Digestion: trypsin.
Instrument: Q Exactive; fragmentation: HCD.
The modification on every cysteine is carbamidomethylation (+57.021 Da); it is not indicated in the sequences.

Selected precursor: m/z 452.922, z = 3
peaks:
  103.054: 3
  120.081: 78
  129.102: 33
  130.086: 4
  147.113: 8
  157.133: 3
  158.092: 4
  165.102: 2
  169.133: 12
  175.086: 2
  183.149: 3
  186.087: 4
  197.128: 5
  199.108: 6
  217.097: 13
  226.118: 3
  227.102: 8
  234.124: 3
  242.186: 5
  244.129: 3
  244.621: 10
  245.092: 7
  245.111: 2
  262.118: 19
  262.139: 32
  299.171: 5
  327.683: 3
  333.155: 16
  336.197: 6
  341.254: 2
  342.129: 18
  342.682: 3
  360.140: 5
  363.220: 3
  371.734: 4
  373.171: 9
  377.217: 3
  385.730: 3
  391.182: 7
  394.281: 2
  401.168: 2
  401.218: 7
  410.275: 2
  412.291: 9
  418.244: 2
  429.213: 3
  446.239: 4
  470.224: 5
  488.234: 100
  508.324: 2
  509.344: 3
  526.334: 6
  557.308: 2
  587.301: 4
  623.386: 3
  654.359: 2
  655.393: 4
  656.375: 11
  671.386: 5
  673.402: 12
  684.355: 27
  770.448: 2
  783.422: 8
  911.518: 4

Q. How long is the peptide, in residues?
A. The peptide is 12 residues long.

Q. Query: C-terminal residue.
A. Lysine (K)

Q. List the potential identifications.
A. FNALKVPVPEDK 0.99

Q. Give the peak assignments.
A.
Imm-F 120.081
y1-H2O 129.102
y1-NH3 130.086
y1 147.113
internal-NA-CO 158.092
internal-VP-CO 169.133
internal-NA 186.087
internal-VP 197.128
internal-PE-CO 199.108
internal-PE 227.102
a2 234.124
internal-LK 242.186
y2-H2O 244.129
y4 2+ 244.621
b2-NH3 245.092
y2-NH3 245.111
b2 262.118
y2 262.139
internal-NAL 299.171
b3 333.155
internal-LKV 341.254
internal-PED 342.129
y6 2+ 342.682
y3-H2O 373.171
b7-NH3 2+ 377.217
b7 2+ 385.730
y3 391.182
internal-ALKV 412.291
a4 418.244
b4-NH3 429.213
b4 446.239
y4-H2O 470.224
y4 488.234
b5-NH3 557.308
y5 587.301
b6-H2O 655.393
b6-NH3 656.375
b6 673.402
y6 684.355
b7 770.448
y7 783.422
y8 911.518

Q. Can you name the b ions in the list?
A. b2, b3, b4, b6 and b7.

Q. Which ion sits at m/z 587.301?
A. m/z 587.301 is y5: the last 5 residues (VPEDK), charge 1+.

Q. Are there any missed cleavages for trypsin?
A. The count is 1, after K5.